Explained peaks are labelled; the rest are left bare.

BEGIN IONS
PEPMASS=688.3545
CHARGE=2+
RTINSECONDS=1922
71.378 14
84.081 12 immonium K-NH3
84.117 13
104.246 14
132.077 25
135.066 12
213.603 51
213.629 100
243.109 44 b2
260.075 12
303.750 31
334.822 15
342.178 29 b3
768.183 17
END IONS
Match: NQVVVAM(ox)GQTGAGK
Probability: 0.60

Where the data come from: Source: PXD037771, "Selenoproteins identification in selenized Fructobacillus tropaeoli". The sample under study is from Fructobacillus tropaeoli. The study examines how the lactic acid bacterium Fructobacillus tropaeoli CRL 2034 makes selenoproteins. Cells were grown with 0 or 5 ppm selenium, and their cell-free extracts were separated by size-exclusion chromatography with selenium detection by ICP-MS. The main selenium peak was then digested and analysed by shotgun proteomics. Conditions of this sample: strain: CRL 2034; material: cell-free extract; medium: MRSf; time: 24 h growth; extract: size-exclusion chromatography selenium peak fraction, trypsin digest. Proteolytic enzyme: trypsin. The fragmentation method was HCD, and the measurements were made on Q Exactive HF.